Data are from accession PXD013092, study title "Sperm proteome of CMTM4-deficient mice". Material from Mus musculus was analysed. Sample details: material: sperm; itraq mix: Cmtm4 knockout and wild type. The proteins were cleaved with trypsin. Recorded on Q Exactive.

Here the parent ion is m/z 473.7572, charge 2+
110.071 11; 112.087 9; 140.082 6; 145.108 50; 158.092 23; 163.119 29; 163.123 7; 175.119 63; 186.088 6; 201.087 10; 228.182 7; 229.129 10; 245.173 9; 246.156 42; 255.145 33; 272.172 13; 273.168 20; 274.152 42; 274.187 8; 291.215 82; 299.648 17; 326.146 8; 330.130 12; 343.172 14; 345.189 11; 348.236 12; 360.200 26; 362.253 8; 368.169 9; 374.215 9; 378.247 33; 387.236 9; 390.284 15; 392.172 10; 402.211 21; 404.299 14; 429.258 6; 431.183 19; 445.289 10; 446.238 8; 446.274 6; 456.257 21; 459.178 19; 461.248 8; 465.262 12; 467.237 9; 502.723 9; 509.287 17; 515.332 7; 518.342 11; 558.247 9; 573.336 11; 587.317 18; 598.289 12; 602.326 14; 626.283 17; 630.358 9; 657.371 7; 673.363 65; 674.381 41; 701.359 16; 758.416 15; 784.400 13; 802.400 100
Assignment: (itraq4)-EAELNAR, 95%
Molecular formula: C36[13C]3H67N12[15N]O14 | Monoisotopic mass: 945.5001 Da | Precursor error: -0.3 ppm | Matched intensity: 35% | Bond coverage: 5 of 6 | Measured neutral mass: 945.500 Da | Order not shown by the fragments: E3-L4
Fragment ions: 112.087 R-17 immonium | 145.108 tag ion | 158.092 y1-17 | 175.119 y1 | 229.129 y2-17 | 246.156 y2 | 274.152 b1 | 343.172 y3-17 | 345.189 b2 | 360.200 y3 | 446.238 a3 | 456.257 y4-17 | 587.317 b4 | 602.326 y5 | 673.363 y6 | 701.359 b5